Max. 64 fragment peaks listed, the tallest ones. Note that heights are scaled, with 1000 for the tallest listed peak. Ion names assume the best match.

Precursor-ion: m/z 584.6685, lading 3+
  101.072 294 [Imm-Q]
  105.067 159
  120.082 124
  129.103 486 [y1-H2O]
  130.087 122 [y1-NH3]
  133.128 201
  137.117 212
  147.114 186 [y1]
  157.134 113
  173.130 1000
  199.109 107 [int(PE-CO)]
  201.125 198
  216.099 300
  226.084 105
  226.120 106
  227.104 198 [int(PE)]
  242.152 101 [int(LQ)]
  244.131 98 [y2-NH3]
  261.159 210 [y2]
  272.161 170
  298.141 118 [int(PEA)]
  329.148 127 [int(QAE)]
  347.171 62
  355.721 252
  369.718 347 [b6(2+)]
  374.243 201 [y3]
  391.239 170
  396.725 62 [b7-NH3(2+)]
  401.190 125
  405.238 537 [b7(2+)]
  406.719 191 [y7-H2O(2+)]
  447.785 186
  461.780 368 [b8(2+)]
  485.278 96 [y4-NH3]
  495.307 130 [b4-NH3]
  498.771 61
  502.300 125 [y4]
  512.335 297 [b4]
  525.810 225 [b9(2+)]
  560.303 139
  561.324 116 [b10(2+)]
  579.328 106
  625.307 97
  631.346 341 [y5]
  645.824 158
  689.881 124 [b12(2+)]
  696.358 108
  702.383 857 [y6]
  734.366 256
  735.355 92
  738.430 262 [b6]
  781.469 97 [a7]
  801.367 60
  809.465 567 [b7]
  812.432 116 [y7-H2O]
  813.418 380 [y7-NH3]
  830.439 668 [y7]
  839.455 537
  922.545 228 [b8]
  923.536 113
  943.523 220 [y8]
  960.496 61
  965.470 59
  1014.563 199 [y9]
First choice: KRLNPEALQAEQLNK, very strong, 99%
Modifications: none; Chemical formula: C75H130N24O24; Precursor mass error: +8.4 ppm; Bonds covered: 10 of 14; Taxon: Homo sapiens; Residues whose order the peaks leave open: K1-N4, P5-E6

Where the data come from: The biological material was derived from Homo sapiens. Conditions of this sample: extract: whole proteome; method: triplex SILAC (light/medium/heavy), basic reversed-phase fractionation, Q Exactive; silac mix: light DMSO, medium lenalidomide 1 uM, heavy lenalidomide 10 uM; fraction: 21. Digestion of the proteins employed trypsin. Acquired with HCD fragmentation.